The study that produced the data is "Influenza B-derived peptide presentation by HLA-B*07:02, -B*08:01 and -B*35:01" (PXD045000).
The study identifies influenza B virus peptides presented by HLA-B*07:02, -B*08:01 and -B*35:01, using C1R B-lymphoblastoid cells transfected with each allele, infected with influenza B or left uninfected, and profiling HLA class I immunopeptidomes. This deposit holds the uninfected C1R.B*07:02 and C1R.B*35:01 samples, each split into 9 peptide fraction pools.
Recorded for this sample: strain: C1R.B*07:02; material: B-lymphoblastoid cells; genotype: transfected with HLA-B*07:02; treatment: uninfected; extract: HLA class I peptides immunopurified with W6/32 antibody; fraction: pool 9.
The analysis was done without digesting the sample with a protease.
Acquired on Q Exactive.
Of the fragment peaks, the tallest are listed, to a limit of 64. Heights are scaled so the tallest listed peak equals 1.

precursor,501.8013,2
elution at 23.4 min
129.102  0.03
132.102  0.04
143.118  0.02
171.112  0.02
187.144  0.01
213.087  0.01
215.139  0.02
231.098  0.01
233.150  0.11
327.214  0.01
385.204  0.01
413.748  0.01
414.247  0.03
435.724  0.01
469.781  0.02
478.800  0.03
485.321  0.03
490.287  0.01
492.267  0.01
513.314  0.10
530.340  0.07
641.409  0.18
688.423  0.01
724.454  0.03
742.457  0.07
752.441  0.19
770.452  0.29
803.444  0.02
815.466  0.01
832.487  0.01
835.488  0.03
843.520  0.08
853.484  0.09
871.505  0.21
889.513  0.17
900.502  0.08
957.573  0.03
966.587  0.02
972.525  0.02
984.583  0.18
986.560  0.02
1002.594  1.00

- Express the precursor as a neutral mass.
  1001.588 Da. Working: subtract the proton mass 1.00728 from the m/z, then multiply by 2.

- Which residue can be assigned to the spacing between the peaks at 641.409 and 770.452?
  Taking the difference yields 129.043, in agreement with glutamate (E), residue mass 129.043.

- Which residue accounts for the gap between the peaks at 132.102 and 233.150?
  For a gap of 101.048, the match is threonine (T), with residue mass 101.048.

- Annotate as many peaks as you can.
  {"132.102": "y1", "143.118": "a2", "171.112": "b2", "215.139": "y2-18", "233.150": "y2", "327.214": "b3", "414.247": "b4", "485.321": "a5", "490.287": "y4", "513.314": "b5", "641.409": "b6", "742.457": "a7", "752.441": "b7-18", "770.452": "b7", "815.466": "y7-17", "832.487": "y7", "853.484": "b8-18", "871.505": "b8", "1002.594": "precursor"}

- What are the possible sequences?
  AVRSVKETL (prob. 99%)

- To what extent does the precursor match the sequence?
  The mass error is +1.1 ppm, as the calculated m/z is 501.8007.

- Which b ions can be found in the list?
  b2, b3, b4, b5, b6, b7 and b8.